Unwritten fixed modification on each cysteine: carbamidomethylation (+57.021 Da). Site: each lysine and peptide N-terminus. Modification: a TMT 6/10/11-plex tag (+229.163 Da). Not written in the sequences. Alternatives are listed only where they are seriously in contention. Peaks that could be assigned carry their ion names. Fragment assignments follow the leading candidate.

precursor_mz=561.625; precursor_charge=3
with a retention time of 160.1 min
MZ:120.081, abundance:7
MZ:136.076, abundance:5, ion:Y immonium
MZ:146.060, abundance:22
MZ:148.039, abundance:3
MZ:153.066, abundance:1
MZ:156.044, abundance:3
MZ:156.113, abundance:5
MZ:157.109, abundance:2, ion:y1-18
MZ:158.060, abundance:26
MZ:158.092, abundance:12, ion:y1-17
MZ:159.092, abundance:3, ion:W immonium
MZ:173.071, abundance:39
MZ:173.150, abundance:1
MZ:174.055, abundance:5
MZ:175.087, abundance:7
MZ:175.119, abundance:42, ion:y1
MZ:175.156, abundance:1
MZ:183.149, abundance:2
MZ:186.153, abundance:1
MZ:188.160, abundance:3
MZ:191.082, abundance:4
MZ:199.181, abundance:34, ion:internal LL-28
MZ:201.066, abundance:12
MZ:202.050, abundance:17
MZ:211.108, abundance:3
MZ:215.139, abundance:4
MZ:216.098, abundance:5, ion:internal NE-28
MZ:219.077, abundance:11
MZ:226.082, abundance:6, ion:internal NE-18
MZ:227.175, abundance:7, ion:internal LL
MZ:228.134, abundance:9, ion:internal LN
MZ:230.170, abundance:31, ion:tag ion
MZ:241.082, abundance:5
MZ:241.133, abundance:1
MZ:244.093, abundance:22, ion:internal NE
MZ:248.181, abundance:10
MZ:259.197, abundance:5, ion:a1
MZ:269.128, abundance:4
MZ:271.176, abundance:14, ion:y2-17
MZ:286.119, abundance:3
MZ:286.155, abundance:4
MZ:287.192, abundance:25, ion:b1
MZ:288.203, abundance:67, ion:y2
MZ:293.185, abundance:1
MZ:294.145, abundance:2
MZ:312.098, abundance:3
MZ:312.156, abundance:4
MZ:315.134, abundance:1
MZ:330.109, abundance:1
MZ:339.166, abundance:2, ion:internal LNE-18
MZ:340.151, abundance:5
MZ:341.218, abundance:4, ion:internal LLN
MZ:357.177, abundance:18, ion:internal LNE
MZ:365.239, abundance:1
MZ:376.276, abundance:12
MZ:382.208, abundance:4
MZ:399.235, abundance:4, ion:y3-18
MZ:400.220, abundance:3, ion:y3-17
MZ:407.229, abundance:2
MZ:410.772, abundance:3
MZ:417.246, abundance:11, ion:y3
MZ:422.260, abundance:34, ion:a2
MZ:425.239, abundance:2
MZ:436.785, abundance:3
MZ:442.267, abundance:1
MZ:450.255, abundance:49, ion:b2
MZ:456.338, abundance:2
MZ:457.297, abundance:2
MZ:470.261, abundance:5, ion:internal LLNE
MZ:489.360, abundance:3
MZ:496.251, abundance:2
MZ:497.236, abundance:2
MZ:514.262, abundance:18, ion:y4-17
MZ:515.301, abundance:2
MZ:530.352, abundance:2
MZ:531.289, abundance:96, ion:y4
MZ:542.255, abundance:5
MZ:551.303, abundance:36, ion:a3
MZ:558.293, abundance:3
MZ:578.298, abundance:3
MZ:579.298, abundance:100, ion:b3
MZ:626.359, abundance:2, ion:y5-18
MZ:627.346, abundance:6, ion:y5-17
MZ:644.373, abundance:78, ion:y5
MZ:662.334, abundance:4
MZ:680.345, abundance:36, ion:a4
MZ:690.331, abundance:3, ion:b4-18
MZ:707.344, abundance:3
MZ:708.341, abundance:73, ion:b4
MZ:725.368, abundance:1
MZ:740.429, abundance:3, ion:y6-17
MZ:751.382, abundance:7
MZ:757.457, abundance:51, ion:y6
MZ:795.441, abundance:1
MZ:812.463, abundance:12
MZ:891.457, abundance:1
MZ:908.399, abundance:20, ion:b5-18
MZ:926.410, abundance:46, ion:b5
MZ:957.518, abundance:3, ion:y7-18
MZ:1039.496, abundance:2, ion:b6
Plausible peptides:
#1 GYEEW[Dioxidation]LLNEIR: 90%
PTMs: dioxidation on W5
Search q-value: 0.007
Neutral mass: 1681.853 Da

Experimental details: organism=Homo sapiens. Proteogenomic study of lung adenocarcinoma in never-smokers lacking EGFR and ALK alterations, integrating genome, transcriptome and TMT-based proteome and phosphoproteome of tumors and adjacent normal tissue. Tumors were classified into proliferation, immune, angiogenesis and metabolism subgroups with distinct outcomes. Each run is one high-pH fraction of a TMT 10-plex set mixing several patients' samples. Sample conditions: material: lung tissue; clinical group: never-smoker lung adenocarcinoma without EGFR or ALK alteration; extract: tryptic peptides, high-pH reversed-phase fraction, global proteome; fraction: 1. Digestion was done with trypsin. Peptides were fragmented with HCD and the spectra were recorded on Q Exactive.